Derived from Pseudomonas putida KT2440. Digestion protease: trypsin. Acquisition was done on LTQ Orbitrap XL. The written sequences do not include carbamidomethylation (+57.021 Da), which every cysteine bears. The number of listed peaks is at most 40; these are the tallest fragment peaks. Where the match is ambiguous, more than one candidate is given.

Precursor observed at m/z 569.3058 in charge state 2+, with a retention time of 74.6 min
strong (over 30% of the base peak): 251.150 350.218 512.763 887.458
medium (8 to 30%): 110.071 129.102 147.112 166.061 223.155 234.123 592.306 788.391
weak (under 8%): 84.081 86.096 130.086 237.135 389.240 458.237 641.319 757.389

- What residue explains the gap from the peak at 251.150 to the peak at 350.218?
  Subtraction gives 99.068, which matches the residue mass of valine (V) (99.068).

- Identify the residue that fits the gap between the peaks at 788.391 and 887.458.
  Here the gap is 99.067, a match for valine (V) with its residue mass of 99.068.

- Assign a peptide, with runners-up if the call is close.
  LHVFHDLEK (confidence 99%)

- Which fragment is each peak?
  84.081 immonium K-NH3
86.096 immonium L/I
110.071 immonium H
129.102 y1-H2O
130.086 y1-NH3
147.112 y1
223.155 a2
237.135 internal HV
251.150 b2
350.218 b3
389.240 y3
512.763 y8²⁺
641.319 y5
788.391 y6
887.458 y7

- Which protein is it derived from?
  Branched-chain-amino-acid aminotransferase (ilvE, Q88H54), residues 300 to 308.

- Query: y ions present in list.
  y1, y3, y5, y6, y7 and y8.

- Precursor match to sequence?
  The calculated m/z equals 569.3062; accordingly, the error equals -0.7 ppm.